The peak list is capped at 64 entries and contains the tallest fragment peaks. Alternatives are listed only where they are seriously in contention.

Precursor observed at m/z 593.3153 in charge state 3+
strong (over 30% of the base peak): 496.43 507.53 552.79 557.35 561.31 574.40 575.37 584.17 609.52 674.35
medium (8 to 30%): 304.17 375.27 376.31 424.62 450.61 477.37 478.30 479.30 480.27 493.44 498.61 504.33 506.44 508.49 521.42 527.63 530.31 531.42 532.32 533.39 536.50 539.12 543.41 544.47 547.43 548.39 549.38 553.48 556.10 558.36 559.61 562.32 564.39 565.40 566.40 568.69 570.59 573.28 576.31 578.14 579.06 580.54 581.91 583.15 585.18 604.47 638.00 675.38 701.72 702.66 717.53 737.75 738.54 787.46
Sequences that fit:
* (+229.16)-SSSIINC(+57.02)LLGEAER (confidence 99%)
Molecular formula: C71[13C]4H129N20[15N]O26S
Monoisotopic mass: 1776.9243 Da
Share of listed intensity explained: 35%
Bond coverage: 8 of 13
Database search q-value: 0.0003
Neutral mass: 1776.924 Da
Order taken from the database: S1-I4, N6-C7, E13-R14
Fragment annotation: 561.31 -> y5; 609.52 -> b9++; 552.79 -> b8++; 674.35 -> y6; 496.43 -> b7++; 562.32 -> y5 isotope; 531.42 -> y9++; 504.33 -> y4; 702.66 -> b11++; 638.00 -> b10++; 717.53 -> b5; 375.27 -> y3; 787.46 -> y7; 604.47 -> b4; 675.38 -> y6 isotope; 304.17 -> y2

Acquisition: Sampled organism(s): Synechococcus elongatus PCC 7942 = FACHB-805. The sample was digested using trypsin. Tandem mass spectra were obtained on Orbitrap Fusion Lumos by means of CID fragmentation. Fragment masses are of low resolution, good to about 0.5 m/z.